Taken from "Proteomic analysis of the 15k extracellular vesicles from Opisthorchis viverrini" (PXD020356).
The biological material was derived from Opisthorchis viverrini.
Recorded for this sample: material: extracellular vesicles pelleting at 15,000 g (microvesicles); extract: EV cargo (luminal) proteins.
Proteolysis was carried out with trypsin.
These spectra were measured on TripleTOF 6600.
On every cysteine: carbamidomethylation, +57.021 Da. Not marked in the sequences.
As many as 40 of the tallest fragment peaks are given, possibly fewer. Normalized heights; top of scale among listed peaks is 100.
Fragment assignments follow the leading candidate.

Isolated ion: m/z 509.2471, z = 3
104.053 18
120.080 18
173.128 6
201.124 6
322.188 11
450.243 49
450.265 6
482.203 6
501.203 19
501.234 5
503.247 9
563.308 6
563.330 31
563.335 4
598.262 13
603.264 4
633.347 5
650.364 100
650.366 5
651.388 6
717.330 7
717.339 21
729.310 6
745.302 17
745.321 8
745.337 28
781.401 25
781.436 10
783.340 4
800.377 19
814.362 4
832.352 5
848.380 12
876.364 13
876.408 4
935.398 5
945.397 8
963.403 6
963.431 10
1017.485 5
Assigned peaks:
104.053 imm(M)
120.080 imm(F)
173.128 internal-SL-28
201.124 internal-SL
322.188 y2
450.243 y3
482.203 b8(2+)
501.203 b4
503.247 precursor-18(3+)
563.330 y4
598.262 b5
633.347 y5-17
650.364 y5
717.339 a6
745.337 b6
781.401 y6
848.380 a7
876.364 b7
945.397 b8-18
963.403 b8
Peptide call: FSHEPFMSLQFR
Conf.: 0.99
Modifications: none | Chemical formula: C71H100N18O18S | Calculated monoisotopic mass: 1524.7184 Da | Matched intensity: 74% | Backbone bonds with an ion: 7 of 11 | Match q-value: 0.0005 | Taxon: Opisthorchis viverrini | Neutral mass: 1524.719 Da | Residues the ladder does not order: F1-E4, F11-R12